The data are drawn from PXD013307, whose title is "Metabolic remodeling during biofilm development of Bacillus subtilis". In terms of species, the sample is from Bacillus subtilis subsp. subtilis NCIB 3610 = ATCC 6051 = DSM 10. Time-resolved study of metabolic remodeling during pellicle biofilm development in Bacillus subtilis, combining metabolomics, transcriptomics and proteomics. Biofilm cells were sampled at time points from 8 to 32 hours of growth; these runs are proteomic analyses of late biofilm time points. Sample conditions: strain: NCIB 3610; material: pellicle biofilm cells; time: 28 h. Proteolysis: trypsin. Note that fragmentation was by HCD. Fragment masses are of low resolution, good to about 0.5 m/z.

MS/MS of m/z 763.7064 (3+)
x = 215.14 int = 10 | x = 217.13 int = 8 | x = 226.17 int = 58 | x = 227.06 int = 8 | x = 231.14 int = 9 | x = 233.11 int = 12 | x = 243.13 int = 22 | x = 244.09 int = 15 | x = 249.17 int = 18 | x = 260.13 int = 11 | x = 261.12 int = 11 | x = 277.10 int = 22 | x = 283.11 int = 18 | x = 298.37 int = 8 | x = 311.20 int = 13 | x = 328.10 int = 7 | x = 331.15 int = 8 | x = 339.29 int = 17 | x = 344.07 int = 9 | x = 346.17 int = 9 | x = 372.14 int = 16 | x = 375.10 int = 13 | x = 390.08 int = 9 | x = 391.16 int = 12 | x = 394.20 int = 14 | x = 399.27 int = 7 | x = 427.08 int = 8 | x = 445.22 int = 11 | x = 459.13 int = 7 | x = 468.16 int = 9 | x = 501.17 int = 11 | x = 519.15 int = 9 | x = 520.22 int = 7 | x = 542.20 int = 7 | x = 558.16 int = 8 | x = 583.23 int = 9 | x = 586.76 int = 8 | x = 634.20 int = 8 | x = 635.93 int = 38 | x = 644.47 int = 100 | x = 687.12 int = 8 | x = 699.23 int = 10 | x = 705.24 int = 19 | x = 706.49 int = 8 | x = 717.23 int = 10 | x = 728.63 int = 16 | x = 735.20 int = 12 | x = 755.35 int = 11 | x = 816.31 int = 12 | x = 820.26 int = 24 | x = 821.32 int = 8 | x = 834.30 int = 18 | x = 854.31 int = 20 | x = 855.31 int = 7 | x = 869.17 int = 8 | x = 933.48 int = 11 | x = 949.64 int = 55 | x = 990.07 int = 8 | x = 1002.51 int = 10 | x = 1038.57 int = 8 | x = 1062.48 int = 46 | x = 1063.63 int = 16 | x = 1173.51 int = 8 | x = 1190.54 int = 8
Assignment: EFLETDVPAPQIEDANEMLK (99%)
Mods: none | Theoretical neutral mass: 2288.0882 Da | Precursor error: +4.0 ppm | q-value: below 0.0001 | Protein's organism: Bacillus subtilis | Measured neutral mass: 2288.097 Da
Fragment assignments: [(644.47, "y11++"), (1062.48, "y9+"), (820.26, "y7+"), (277.10, "b2+"), (243.13, "y2-NH3+"), (705.24, "y6+"), (834.30, "b7+"), (728.63, "y13++"), (1063.63, "y9+ M+1"), (372.14, "b3-H2O+"), (735.20, "b6+"), (816.31, "b7-H2O+"), (391.16, "y3+"), (260.13, "y2+"), (501.17, "b4-H2O+"), (717.23, "b6-H2O+"), (1002.51, "b9+"), (390.08, "b3+"), (519.15, "b4+"), (634.20, "y5+"), (1190.54, "y10+"), (586.76, "y10-H2O++"), (821.32, "y7+ M+1"), (1173.51, "y10-NH3+")]